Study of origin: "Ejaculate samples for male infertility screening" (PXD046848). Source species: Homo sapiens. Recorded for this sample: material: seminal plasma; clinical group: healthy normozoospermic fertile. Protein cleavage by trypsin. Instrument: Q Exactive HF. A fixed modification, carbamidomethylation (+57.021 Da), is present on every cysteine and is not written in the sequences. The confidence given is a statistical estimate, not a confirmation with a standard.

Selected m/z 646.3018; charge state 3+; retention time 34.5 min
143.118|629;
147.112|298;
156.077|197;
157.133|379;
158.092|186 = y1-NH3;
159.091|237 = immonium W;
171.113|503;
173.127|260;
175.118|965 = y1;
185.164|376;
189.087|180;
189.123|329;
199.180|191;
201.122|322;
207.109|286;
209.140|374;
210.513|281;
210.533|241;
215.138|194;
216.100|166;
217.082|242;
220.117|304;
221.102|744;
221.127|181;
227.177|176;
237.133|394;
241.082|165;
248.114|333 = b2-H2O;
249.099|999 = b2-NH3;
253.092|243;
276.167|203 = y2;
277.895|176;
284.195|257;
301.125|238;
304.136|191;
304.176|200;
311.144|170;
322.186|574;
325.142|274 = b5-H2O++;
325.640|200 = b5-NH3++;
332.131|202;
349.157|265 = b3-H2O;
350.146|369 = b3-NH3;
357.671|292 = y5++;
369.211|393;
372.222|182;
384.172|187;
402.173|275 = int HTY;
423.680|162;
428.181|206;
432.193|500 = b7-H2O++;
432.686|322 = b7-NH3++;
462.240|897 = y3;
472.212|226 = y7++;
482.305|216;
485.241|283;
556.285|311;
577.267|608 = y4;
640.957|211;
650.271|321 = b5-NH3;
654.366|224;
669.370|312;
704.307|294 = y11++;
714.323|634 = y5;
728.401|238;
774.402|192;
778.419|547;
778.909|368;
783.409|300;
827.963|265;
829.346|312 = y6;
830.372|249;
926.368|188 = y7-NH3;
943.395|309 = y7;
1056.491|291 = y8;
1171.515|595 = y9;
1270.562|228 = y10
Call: QHTYHVDINDHDWTR
How sure: 0.90
Competing matches: none in contention
PTMs: none; Precursor error: +11.5 ppm; Bonds covered: 11 of 14; Source protein: Semenogelin-2 (SEMG2, Q02383); Position in protein: 66-80; Organism: Homo sapiens; Observed mass: 1935.884 Da; Order taken from the database: Q1-Y4